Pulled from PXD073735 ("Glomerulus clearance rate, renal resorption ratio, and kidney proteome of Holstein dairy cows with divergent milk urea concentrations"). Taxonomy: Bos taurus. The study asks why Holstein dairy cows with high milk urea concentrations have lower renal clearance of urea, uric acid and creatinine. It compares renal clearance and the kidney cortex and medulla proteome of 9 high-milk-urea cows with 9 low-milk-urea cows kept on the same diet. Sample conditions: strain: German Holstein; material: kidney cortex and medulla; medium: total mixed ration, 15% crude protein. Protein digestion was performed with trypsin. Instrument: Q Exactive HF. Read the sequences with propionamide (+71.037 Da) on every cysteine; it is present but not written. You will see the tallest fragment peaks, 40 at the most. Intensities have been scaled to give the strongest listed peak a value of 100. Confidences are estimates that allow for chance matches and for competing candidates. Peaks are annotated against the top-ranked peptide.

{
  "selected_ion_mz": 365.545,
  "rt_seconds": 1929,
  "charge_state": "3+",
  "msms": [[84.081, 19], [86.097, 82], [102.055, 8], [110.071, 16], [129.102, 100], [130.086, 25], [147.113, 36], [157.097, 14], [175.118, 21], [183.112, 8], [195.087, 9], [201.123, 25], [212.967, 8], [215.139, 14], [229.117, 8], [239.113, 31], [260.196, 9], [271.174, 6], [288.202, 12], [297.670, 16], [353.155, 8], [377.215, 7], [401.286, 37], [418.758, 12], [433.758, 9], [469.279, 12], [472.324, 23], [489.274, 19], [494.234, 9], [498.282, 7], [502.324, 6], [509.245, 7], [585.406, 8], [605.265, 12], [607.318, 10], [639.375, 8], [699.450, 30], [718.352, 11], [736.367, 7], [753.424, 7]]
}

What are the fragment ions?
imm K-NH3: 84.081
imm L/I: 86.097
imm E: 102.055
imm H: 110.071
y1-H2O: 129.102
y1-NH3: 130.086
y1: 147.113
a2: 201.123
b2: 229.117
y2: 260.196
y6++: 377.215
y7++: 433.758
y8-H2O++: 489.274
int ELNH: 494.234
y8++: 498.282
y4: 502.324
y5: 639.375
y6: 753.424

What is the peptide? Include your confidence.
VELNHELIK
Certainty: confident
Looks chimeric with: GVTHNIALLR, 3+, precursor 365.22. Ions: b2 157.097, y1 175.118, y2 288.202, y3 401.286, y4 472.324, b5 509.245, y5 585.406, y6 699.450